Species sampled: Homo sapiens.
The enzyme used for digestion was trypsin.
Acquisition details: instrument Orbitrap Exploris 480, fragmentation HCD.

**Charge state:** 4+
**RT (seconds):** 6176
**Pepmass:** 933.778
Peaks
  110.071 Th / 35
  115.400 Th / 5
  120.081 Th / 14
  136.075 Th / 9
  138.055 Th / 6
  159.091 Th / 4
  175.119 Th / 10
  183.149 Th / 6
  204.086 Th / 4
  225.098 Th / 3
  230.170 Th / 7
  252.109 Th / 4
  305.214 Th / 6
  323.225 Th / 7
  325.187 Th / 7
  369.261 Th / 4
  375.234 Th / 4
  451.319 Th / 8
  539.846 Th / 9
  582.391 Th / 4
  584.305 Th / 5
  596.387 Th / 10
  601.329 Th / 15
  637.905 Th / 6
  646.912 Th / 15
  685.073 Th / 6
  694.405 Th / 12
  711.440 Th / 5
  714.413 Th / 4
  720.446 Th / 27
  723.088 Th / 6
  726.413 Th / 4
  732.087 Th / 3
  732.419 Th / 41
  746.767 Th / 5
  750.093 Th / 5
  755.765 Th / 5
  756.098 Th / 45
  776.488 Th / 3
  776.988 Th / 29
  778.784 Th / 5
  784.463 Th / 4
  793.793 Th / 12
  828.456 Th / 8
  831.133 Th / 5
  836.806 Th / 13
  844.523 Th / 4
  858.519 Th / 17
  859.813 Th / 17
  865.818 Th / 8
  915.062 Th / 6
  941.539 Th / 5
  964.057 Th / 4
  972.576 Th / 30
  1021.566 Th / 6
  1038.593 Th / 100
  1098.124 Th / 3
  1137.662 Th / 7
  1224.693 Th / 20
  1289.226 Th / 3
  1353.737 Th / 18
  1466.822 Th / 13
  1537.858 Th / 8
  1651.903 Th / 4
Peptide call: (tmtpro)-K(tmtpro)LNNLTFLYLDHNALESVPLNLPESLR
P(correct): 99%
Runners-up: none found
Mods: a TMTpro tag on the N-terminus and a TMTpro tag on K1
Chemical formula: C158[13C]14H277N39[15N]4O48
Calculated monoisotopic mass: 3731.0907 Da
Bonds covered: 22 of 26
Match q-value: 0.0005
From protein: Mimecan (OGN, P20774)
Residues: 211-237
Organism: Homo sapiens
Precursor neutral mass: 3731.083 Da
Order not shown by the fragments: L2-N4, P23-E24, S25-L26
Fragment assignments: y1 at 175.119, y3 at 375.234, y5 at 601.329, y6 at 714.413, y7 at 828.456, y8 at 941.539, y9 at 1038.593, y10 at 1137.662, y11 at 1224.693, y12 at 1353.737, y13 at 1466.822, y14 at 1537.858, y15 at 1651.903, b1++ at 369.261, b4++ at 539.846, b5++ at 596.387, b6++ at 646.912, b7++ at 720.446, b8++ at 776.988, b9++ at 858.519, b10++ at 915.062, b11++ at 972.576, b12+++ at 694.405, b13++ at 1098.124, b13+++ at 732.419, b14+++ at 756.098, b15+++ at 793.793, b16+++ at 836.806, b17+++ at 865.818, y5-NH3 at 584.305, y9-NH3 at 1021.566, b6-H2O++ at 637.905, b7-H2O++ at 711.440, b11-NH3++ at 964.057, b17-H2O++ at 1289.226, int HN at 252.109, int PLN at 325.187, Imm-H at 110.071, Imm-F at 120.081, Imm-Y at 136.075, cleaved tag at 305.214